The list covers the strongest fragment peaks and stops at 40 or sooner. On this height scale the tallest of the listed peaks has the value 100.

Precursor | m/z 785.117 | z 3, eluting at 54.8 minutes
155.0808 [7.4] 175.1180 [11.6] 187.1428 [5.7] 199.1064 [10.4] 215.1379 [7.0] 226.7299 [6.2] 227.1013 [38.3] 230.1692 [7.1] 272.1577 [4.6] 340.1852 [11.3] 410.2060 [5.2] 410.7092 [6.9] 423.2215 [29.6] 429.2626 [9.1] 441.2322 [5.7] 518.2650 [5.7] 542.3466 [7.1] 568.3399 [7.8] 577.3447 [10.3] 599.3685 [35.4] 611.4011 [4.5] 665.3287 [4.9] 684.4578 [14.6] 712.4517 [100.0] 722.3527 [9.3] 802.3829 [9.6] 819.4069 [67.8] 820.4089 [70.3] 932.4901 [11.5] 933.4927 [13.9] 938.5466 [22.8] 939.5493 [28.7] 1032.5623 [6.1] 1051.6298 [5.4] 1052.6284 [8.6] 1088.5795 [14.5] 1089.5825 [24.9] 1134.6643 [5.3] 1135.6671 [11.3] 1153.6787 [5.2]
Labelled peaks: 175.1180 -> y1 +R, 518.2650 -> y5, 665.3287 -> y6 +F, 722.3527 -> y7 +G, 819.4069 -> y8 +P, 410.2060 -> y8++, 932.4901 -> y9 +I, 1088.5795 -> y11 +GV, 429.2626 -> b2 +[+229.1629]-AQ, 542.3466 -> b3 +L, 599.3685 -> b4 +G, 712.4517 -> b5 +L, 938.5466 -> b7 +PE, 1051.6298 -> b8 +L, 802.3829 -> y8-NH3, 1134.6643 -> b9-H2O, 684.4578 -> a5, 155.0808 -> int PG, 187.1428 -> int LT-CO, 199.1064 -> int PE-CO, 215.1379 -> int LT, 227.1013 -> int PE, 272.1577 -> int TLG, 340.1852 -> int LPE, 441.2322 -> int PELT, 230.1692 -> cleaved tag, 820.4089 -> y8 M+1
Best hit: [+229.1629]-AQLGLPELTLGVIPGFGGTQR
Confidence in the match: very strong, 99%
Modified residues: a TMT 6/10/11-plex tag on the N-terminus; Calculated mass: 2352.3368 Da; Bond coverage: 13 of 20; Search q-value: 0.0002; Order not fixed by the main ion series: A1-Q2, P6-E7, T9-L10, G11-V12, G17-Q20

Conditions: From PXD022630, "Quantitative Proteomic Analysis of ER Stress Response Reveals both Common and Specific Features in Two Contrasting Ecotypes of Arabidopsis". Sample organism: Arabidopsis thaliana. The sample: material: whole seedlings. Protease used: trypsin. Fragmentation was carried out by HCD, with Q Exactive as the instrument.